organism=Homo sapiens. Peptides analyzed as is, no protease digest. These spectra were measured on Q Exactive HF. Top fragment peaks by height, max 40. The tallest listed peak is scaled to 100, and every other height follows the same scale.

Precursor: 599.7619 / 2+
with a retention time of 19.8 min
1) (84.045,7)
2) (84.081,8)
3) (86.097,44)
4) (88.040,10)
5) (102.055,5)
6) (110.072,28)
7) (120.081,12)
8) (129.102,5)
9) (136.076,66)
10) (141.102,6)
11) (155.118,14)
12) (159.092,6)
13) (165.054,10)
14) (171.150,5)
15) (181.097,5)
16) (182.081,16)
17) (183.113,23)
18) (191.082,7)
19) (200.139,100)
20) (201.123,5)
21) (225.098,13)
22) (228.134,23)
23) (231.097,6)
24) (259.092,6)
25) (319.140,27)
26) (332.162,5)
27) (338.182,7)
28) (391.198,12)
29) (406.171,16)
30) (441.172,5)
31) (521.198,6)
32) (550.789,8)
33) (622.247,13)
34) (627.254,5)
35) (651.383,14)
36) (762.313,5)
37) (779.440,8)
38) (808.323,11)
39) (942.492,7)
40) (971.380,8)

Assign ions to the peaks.
86.097  imm L/I
88.040  imm D
110.072  imm H
136.076  imm Y
159.092  imm W
182.081  y1
200.139  a2
225.098  internal SH
228.134  b2
319.140  y2
391.198  b3
406.171  y3
441.172  internal TDSH
521.198  y4
622.247  y5
808.323  y6
971.380  y7

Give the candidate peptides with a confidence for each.
1. NLYWTDSHY, 99%

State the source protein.
Low-density lipoprotein receptor-related protein 2 (LRP2, P98164), residues 797 to 805.